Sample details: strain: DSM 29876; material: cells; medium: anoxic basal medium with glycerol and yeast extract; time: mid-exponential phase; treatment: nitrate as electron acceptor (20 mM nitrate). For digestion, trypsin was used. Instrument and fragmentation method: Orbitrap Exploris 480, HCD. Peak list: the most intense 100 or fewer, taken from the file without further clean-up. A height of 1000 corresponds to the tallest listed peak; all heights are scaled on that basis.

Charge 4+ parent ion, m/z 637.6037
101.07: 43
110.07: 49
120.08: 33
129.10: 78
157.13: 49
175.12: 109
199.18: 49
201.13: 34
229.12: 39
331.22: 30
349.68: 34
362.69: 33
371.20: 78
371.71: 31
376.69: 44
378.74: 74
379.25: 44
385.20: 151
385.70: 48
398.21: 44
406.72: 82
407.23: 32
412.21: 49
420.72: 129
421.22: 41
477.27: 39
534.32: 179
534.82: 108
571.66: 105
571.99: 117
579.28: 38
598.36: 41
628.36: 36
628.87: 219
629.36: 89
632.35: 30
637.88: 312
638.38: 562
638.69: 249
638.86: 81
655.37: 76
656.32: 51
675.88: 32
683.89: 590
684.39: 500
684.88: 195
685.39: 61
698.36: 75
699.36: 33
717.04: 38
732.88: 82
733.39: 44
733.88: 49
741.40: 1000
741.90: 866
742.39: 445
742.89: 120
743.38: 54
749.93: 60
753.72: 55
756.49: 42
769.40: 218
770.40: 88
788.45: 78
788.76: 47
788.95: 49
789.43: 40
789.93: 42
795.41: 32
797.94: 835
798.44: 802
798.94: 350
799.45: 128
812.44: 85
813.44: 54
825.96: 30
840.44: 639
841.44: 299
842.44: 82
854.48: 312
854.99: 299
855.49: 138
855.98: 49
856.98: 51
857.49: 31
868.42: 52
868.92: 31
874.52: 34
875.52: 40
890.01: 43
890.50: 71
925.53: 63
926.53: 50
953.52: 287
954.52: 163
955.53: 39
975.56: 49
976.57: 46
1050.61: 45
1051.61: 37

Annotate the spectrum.
175.12: y1 | 756.49: y7 | 534.32: y10(2+) | 598.36: y11(2+) | 655.37: y12(2+) | 683.89: y13(2+) | 741.40: y14(2+) | 797.94: y15(2+) | 854.48: y16(2+) | 890.01: y17(2+) | 925.53: y18(2+) | 698.36: b7 | 349.68: b7(2+) | 769.40: b8 | 385.20: b8(2+) | 840.44: b9 | 420.72: b9(2+) | 953.52: b10 | 477.27: b10(2+) | 1050.61: y10-NH3 | 732.88: y14-NH3(2+) | 376.69: b8-NH3(2+) | 412.21: b9-NH3(2+) | 157.13: a2 | 812.44: a9 | 201.13: internal ID-CO | 229.12: internal ID | 371.20: internal VDR | 101.07: Q immonium | 385.70: b8(2+) iso1 | 421.22: b9(2+) iso1 | 534.82: y10(2+) iso1 | 684.39: y13(2+) iso1 | 684.88: y13(2+) iso2 | 685.39: y13(2+) iso3 | 699.36: b7 iso1 | 733.39: y14-NH3(2+) iso1 | 741.90: y14(2+) iso1 | 742.39: y14(2+) iso2 | 742.89: y14(2+) iso3 | 798.44: y15(2+) iso1 | 798.94: y15(2+) iso2 | 799.45: y15(2+) iso3 | 813.44: a9 iso1 | 841.44: b9 iso1 | 842.44: b9 iso2 | 854.99: y16(2+) iso1 | 855.49: y16(2+) iso2 | 855.98: y16(2+) iso3 | 954.52: b10 iso1 | 955.53: b10 iso2 | 1051.61: y10-NH3 iso1

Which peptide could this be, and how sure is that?
ALGRGENAAIIDGNQPVDRVAAAIR
Assignment confidence: 99%
Other contenders: none found

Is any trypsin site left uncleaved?
2 in total, after R4 and R19.